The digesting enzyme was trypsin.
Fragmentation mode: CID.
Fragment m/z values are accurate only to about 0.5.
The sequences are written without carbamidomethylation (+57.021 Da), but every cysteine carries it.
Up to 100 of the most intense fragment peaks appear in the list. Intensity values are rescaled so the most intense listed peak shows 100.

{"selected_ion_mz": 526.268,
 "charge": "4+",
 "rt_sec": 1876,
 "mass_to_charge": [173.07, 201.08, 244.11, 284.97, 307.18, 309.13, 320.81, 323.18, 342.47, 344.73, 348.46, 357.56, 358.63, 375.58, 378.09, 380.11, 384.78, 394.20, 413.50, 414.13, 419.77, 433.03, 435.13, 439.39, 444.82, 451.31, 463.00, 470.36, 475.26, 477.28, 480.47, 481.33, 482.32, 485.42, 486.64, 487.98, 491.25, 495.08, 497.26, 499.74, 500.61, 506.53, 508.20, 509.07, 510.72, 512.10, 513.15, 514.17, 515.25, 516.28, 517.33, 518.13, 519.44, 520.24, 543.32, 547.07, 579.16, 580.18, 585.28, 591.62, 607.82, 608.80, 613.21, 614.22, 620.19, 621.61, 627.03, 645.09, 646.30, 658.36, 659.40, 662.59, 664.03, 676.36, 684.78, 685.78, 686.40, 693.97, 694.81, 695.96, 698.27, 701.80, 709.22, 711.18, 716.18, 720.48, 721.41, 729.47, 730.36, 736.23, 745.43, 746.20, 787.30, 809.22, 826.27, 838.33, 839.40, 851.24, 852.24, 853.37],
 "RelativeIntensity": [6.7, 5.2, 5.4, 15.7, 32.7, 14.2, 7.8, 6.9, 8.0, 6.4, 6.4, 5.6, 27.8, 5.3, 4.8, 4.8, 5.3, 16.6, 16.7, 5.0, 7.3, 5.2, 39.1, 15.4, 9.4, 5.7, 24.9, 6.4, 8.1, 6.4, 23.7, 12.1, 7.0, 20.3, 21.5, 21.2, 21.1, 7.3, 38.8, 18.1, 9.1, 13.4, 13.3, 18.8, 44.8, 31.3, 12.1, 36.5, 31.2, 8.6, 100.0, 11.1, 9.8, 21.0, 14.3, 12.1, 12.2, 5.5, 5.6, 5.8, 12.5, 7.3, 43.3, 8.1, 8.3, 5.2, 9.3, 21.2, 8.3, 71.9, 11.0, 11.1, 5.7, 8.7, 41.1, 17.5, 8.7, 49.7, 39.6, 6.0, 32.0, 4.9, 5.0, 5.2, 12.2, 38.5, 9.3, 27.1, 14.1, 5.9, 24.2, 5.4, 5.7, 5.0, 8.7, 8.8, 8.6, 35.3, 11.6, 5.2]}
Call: IRDQ(deam)MAATEQDKTPLQQK
How sure: moderate, 65%
Could also be: IR(cit)DQMAATEQDKTPLQQK (very low, 20%)
The site of the modification is ambiguous.
Ion assignments, taking the likeliest candidate: 658.36 = y11(2+), 693.97 = y12(2+), 613.21 = y5, 514.17 = b4, 307.18 = y5(2+), 698.27 = b6-18, 358.63 = b6(2+), 729.47 = y13(2+), 745.43 = b13(2+), 645.09 = b5, 509.07 = b9(2+), 394.20 = b7(2+), 543.32 = y9(2+), 607.82 = y10(2+), 716.18 = b6, 444.82 = b8(2+), 614.22 = y5 13C, 787.30 = b7